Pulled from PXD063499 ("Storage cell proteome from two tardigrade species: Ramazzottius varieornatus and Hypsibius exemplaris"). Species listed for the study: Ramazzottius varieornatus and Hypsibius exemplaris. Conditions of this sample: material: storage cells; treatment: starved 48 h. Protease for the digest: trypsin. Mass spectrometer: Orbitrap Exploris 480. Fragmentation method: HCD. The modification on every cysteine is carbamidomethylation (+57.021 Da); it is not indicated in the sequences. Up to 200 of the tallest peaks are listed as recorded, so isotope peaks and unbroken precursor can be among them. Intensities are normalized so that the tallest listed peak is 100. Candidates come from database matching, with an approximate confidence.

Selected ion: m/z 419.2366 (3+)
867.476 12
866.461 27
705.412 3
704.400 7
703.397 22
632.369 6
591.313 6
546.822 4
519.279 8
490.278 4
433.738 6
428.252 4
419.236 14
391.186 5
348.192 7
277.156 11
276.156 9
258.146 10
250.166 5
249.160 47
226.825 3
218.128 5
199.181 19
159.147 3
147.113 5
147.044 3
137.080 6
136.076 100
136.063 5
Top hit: YIIYAIKDEK - almost certain, 99%
Modifications: none
Chemical formula: C60H94N12O17
Theoretical neutral mass: 1254.6860 Da
Precursor mass error: +1.6 ppm
Share of listed intensity explained: 84%
From protein: Cofilin/actin-depolymerizing factor-like protein (BV898_16599, A0A9X6NFM8)
Residues: 26-35
Peaks accounted for: 136.076 (imm(Y)), 137.080 (imm(Y) M+1), 147.113 (y1), 249.160 (a2), 250.166 (a2 M+1), 258.146 (y2-H2O), 276.156 (y2), 277.156 (b2), 348.192 (internal IYA), 391.186 (y3), 419.236 (parent+++), 428.252 (internal AIKD), 433.738 (y7++), 490.278 (y8++), 519.279 (y4), 546.822 (y9++), 632.369 (y5), 703.397 (y6), 704.400 (y6 M+1), 866.461 (y7)